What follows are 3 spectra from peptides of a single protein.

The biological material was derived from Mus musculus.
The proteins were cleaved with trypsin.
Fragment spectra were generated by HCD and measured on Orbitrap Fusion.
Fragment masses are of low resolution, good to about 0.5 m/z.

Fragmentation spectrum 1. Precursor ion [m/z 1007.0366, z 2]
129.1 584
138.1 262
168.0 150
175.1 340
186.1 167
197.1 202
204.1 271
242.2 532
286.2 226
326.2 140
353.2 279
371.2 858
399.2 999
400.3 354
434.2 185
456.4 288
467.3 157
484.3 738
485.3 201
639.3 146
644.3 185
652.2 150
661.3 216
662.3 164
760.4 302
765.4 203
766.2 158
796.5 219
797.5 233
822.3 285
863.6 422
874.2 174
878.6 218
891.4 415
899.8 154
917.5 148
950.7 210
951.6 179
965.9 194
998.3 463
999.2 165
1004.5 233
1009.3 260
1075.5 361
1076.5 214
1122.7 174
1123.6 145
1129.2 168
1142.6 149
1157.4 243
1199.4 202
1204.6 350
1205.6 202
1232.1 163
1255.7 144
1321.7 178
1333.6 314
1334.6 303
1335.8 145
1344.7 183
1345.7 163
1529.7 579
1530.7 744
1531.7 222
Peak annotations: 175.1 (y1 +R), 434.2 (y4 +GSD), 661.3 (y6 +NL), 760.4 (y7 +V), 891.4 (y8 +M), 1004.5 (y9 +L), 1075.5 (y10 +A), 1204.6 (y11 +E), 1333.6 (y12 +E), 1529.7 (y14 +PV), 765.4 (y14²⁺), 950.7 (y17²⁺ +KEL), 242.2 (b2 +LK), 371.2 (b3 +E), 484.3 (b4 +L), 1122.7 (b10), 644.3 (y6-NH3), 353.2 (b3-H2O), 467.3 (b4-NH3), 456.4 (a4), 998.3 (precursor-H2O²⁺), 485.3 (b4 isotope), 1076.5 (y10 isotope), 1123.6 (b10 isotope), 1205.6 (y11 isotope), 1334.6 (y12 isotope)
Proposed peptides:
  LKELPVEEALMVNLGSDR [0.99]

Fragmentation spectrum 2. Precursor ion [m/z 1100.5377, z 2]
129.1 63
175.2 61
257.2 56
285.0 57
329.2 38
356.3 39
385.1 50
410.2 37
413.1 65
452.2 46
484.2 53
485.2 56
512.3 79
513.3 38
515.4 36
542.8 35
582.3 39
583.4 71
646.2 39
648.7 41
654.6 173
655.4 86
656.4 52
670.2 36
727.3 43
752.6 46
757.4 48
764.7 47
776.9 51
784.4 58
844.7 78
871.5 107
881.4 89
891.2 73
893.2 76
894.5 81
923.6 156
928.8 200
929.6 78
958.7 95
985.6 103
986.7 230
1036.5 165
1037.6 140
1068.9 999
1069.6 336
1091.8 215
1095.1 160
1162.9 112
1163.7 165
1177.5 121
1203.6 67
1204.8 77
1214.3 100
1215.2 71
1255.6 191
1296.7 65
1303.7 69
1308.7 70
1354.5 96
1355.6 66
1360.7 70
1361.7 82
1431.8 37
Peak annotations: 452.2 (y4), 881.4 (y8), 1303.7 (y12), 1360.7 (y13 +G), 1431.8 (y14 +A), 894.5 (y18²⁺), 958.7 (y20²⁺ +AG), 1036.5 (y22²⁺ +GV), 285.0 (b4), 356.3 (b5 +A), 413.1 (b6 +G), 512.3 (b7 +V), 583.4 (b8 +A), 1204.8 (b15), 257.2 (a4), 385.1 (a6), 484.2 (a7)
Proposed peptides:
  AGGVAGVAGEAGPPLDREGSASM(+15.99)K [0.99]

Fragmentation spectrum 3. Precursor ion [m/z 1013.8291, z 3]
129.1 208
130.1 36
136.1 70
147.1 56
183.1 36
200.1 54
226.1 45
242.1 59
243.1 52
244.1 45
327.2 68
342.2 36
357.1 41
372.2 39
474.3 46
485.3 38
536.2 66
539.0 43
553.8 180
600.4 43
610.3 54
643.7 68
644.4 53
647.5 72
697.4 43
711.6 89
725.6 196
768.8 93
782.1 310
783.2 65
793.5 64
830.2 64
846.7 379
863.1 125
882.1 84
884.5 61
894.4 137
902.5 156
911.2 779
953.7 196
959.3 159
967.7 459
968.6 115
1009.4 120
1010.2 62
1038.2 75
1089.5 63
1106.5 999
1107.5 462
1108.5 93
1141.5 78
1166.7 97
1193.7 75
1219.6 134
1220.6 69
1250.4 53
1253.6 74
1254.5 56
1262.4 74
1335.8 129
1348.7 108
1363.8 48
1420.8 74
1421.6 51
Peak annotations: 147.1 (y1 +K), 536.2 (y5), 894.4 (y8 +TEQ), 1009.4 (y9 +D), 1106.5 (y10 +P), 553.8 (y10²⁺), 1219.6 (y11 +L), 610.3 (y11²⁺), 1348.7 (y12 +E), 1262.4 (y21²⁺), 1335.8 (y22²⁺ +F), 1420.8 (y24²⁺ +GL), 200.1 (b2 +AK), 725.6 (b12²⁺), 782.1 (b13²⁺ +L), 846.7 (b14²⁺ +E), 911.2 (b15²⁺ +E), 967.7 (b16²⁺ +L), 1089.5 (y10-NH3), 183.1 (b2-NH3), 129.1 (y1-H2O or b3²⁺), 959.3 (b16-NH3²⁺ or b25-H2O³⁺), 136.1 (Y immonium), 1010.2 (y9 isotope), 1107.5 (y10 isotope), 1220.6 (y11 isotope)
Proposed peptides:
  AKGLFEQRVEQYLEELPDTEQSGMNK [0.99]

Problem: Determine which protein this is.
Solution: DENN domain-containing protein 2B (Dennd2b, Q924W7).

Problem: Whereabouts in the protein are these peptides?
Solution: AGGVAGVAGEAGPPLDREGSASMK (335-358), LKELPVEEALMVNLGSDR (956-973), AKGLFEQRVEQYLEELPDTEQSGMNK (1093-1118).

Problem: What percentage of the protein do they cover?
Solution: covered=68; length=1134 residues; coverage=6%